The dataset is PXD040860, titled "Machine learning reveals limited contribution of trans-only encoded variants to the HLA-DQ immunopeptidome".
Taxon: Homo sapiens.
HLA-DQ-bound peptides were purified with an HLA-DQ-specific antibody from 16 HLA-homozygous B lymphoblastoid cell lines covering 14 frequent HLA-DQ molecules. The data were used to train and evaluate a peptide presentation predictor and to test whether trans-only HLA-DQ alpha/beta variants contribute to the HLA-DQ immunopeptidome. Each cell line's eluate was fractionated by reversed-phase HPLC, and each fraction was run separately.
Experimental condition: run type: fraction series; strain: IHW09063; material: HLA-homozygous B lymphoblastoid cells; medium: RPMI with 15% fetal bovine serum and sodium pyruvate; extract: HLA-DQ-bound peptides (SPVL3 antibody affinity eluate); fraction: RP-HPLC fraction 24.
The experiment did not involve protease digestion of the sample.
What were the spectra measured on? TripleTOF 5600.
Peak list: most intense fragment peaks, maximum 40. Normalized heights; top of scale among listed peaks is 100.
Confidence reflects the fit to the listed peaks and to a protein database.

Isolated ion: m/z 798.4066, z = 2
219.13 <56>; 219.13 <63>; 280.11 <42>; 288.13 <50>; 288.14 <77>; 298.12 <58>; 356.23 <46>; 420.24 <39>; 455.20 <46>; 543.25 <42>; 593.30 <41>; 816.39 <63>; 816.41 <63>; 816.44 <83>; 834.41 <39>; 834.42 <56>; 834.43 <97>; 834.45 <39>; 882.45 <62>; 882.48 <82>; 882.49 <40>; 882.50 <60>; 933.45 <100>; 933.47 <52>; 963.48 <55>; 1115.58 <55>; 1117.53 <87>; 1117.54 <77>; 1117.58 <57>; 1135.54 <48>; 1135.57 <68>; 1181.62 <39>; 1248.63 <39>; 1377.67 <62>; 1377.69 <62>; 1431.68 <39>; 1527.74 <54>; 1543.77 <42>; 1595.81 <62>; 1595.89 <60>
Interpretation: EWVQKYVSDLELS (high)
Mods: none
Chemical formula: C73H110N16O24
Calculated mass: 1594.7879 Da
Precursor mass error: +6.7 ppm
Matched intensity: 33%
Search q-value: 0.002
Order not fixed by the main ion series: E1-V3, K5-Y6, S8-D9, L12-S13
Matched peaks:
m/z 219.13: y2
m/z 1181.62: y10
m/z 543.25: b4
m/z 834.41: b6
m/z 933.47: b7
m/z 1135.54: b9
m/z 1248.63: b10
m/z 1377.67: b11
m/z 298.12: b2-H2O
m/z 816.41: b6-H2O
m/z 1117.53: b9-H2O
m/z 288.13: a2
m/z 1595.81: prec
m/z 356.23: int. VQK